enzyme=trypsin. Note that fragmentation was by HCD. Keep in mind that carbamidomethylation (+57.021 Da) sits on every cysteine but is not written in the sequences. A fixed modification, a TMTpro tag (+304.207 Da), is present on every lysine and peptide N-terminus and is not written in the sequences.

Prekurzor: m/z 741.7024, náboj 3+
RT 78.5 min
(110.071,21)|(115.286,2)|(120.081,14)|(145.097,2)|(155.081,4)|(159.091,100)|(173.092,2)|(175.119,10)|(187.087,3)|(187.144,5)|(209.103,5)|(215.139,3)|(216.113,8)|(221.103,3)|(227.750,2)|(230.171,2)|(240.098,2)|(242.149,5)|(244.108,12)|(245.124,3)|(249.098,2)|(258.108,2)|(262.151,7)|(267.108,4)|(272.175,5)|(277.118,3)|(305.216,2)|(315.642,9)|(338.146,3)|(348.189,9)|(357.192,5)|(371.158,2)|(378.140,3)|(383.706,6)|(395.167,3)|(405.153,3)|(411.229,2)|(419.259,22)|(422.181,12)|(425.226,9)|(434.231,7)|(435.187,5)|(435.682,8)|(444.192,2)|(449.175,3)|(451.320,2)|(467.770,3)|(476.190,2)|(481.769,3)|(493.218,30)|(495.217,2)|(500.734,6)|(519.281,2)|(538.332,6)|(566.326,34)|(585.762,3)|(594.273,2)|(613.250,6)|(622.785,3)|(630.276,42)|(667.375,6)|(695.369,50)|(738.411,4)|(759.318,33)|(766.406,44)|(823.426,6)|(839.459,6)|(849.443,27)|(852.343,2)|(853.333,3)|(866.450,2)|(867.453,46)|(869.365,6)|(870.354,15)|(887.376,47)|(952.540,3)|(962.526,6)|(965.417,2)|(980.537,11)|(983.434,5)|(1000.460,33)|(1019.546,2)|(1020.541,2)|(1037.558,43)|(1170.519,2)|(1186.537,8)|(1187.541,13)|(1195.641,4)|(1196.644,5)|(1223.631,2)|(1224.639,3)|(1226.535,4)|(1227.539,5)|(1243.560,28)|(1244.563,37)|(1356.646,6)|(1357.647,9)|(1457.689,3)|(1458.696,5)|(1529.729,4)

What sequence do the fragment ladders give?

The 3+ precursor ion, m/z 741.7024, has neutral mass 2222.085 Da.

y ladder as read from the C-terminus, with water plus a proton (19.018) as the base:
y1 175.119: +156.101 = R
y2 262.151: +87.032 = S
y3 422.181: +160.030 = C(+57.02)
y4 493.218: +71.037 = A
y5 630.276: +137.058 = H
y6 759.318: +129.042 = E
y7 887.376: +128.058 = Q
y8 1000.460: +113.084 = L/I
y9 1186.537: +186.077 = W
y10 1243.560: +57.023 = G
y11 1356.646: +113.086 = L/I
y12 1457.689: +101.043 = T
Whole peptide (MH+) minus the last y ion: 765.40 = residues not identified by this step

The b ladder begins at 1.007 (a proton) and is read from the N-terminus:
b1 419.259: +418.252 = N with the terminal +304.21
b2 566.326: +147.067 = F
b3 695.369: +129.043 = E
b4 766.406: +71.037 = A
b5 867.453: +101.047 = T
b6 980.537: +113.084 = L/I
b7 1037.558: +57.021 = G
b8 1223.631: +186.073 = W

The match is the peptide NFEATLGWLQEHACSR. Its calculated mass is 2222.086 Da. Note that the steps do not separate L from I.

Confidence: 99%
Assignments: {"immonium H": 110.07, "immonium F": 120.08, "internal-AT-CO": 145.10, "internal-AT-H2O": 155.08, "immonium W": 159.09, "internal-AT": 173.09, "y1": 175.12, "internal-TL-CO": 187.14, "internal-HA": 209.10, "internal-TL": 215.14, "internal-GW-CO": 216.11, "internal-QE-H2O": 240.10, "internal-LQ": 242.15, "internal-GW": 244.11, "y2-NH3": 245.12, "internal-EH-H2O": 249.10, "internal-QE": 258.11, "y2": 262.15, "internal-EH": 267.11, "internal-FE": 277.12, "tag ion": 305.22, "y5++": 315.64, "internal-EHA": 338.15, "internal-LGW": 357.19, "y6-H2O++": 371.16, "internal-QEH": 395.17, "y3-NH3": 405.15, "b1": 419.26, "y3": 422.18, "y7-H2O++": 435.19, "y7-NH3++": 435.68, "y7++": 444.19, "y4-NH3": 476.19, "y4": 493.22, "y8++": 500.73, "a2": 538.33, "b2": 566.33, "y5-NH3": 613.25, "y5": 630.28, "a3": 667.38, "b3": 695.37, "a4": 738.41, "y6": 759.32, "b4": 766.41, "a5": 839.46, "b5-H2O": 849.44, "b5": 867.45, "y7-H2O": 869.37, "y7-NH3": 870.35, "y7": 887.38, "a6": 952.54, "b6-H2O": 962.53, "b6": 980.54, "y8-NH3": 983.43, "y8": 1000.46, "b7-H2O": 1019.55, "b7-H2O M+1": 1020.54, "b7": 1037.56, "y9": 1186.54, "a8": 1195.64, "a8 M+1": 1196.64, "b8": 1223.63, "y10-NH3": 1226.54, "y10-NH3 M+1": 1227.54, "y10": 1243.56, "y10 M+1": 1244.56, "y11": 1356.65, "y11 M+1": 1357.65, "y12": 1457.69}